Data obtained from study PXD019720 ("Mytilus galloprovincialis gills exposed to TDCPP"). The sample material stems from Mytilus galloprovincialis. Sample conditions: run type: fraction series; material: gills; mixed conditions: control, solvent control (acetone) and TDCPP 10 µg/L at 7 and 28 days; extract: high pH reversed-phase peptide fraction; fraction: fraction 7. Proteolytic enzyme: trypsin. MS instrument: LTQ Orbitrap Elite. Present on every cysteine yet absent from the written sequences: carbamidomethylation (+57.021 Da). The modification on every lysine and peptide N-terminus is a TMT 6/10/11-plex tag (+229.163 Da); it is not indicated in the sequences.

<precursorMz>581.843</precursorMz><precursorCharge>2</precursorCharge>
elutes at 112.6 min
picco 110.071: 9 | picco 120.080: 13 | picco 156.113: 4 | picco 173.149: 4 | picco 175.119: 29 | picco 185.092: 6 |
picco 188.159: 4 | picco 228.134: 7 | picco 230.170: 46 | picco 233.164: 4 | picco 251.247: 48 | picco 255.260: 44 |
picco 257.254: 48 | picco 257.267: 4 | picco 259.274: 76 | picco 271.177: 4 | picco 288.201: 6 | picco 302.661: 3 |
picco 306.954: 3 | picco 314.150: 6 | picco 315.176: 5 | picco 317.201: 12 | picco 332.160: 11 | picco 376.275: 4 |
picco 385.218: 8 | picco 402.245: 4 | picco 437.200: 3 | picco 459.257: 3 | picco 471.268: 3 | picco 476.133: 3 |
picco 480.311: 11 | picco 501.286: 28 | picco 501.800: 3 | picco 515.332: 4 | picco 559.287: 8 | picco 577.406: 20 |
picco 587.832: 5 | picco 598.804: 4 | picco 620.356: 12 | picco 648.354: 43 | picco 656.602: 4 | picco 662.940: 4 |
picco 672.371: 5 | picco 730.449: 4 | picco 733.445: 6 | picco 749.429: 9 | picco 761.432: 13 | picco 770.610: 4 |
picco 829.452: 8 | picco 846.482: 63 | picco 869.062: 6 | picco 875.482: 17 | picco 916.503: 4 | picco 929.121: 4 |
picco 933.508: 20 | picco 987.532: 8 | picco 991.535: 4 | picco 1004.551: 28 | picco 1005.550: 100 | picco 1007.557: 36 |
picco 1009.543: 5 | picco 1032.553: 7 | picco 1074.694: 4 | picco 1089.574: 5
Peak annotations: 175.119 = y1, 288.201 = y2, 402.245 = y3, 515.332 = y4, 749.429 = y6, 846.482 = y7, 317.201 = b1, 501.286 = b3, 648.354 = b4, 761.432 = b5, 875.482 = b6, 271.177 = y2-NH3, 385.218 = y3-NH3, 829.452 = y7-NH3, 620.356 = a4, 733.445 = a5, 314.150 = internal PSF-H2O, 332.160 = internal PSF, 559.287 = internal PSFIN, 672.371 = internal PSFINL, 120.080 = imm. F, 230.170 = whole tag
Potential peptides:
1. SPSFINLR [confident, 99%]
Explained intensity: 38% | Backbone bonds with an ion: 7 of 7 | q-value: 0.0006 | From protein: Calpain, invertebrate (MGAL_10B085742, A0A8B6BV54) | Protein positions: 362-369 | Measured neutral mass: 1161.671 Da